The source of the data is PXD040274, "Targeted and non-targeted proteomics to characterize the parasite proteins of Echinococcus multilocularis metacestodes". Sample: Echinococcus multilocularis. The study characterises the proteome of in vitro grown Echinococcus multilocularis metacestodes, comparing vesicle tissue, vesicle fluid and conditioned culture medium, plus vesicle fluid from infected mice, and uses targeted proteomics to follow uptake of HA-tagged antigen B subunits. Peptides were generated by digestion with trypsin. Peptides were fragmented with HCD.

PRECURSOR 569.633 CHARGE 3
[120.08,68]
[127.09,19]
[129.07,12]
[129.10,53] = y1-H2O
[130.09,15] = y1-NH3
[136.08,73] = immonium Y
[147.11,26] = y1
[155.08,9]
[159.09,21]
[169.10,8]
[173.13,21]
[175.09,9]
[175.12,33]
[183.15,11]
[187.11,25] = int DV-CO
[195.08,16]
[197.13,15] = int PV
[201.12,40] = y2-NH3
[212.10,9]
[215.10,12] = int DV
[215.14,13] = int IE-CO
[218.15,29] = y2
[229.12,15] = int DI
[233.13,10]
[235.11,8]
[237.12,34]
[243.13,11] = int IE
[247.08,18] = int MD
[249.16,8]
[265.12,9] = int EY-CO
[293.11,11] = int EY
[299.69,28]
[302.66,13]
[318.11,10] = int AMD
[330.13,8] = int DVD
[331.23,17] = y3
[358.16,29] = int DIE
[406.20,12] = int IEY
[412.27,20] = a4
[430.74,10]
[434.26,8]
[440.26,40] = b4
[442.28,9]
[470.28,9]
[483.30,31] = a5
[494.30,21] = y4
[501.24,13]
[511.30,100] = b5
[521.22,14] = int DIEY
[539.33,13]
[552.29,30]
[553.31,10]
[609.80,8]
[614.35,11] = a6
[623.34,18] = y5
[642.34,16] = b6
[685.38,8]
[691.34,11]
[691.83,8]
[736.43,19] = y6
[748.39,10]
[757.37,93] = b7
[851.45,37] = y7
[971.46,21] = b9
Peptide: RSPVAMDVDIEYLAK - confident
PTMs: none
Elemental formula: C75H123N19O24S
Theoretical neutral mass: 1705.8709 Da
Share of listed intensity explained: 65%
Cleavages seen: 11 of 14
Protein match: vesicle-fusing ATPase (EmuJ_000471600, A0A068XZ47)
Taxon: Echinococcus multilocularis
Measured neutral mass: 1705.877 Da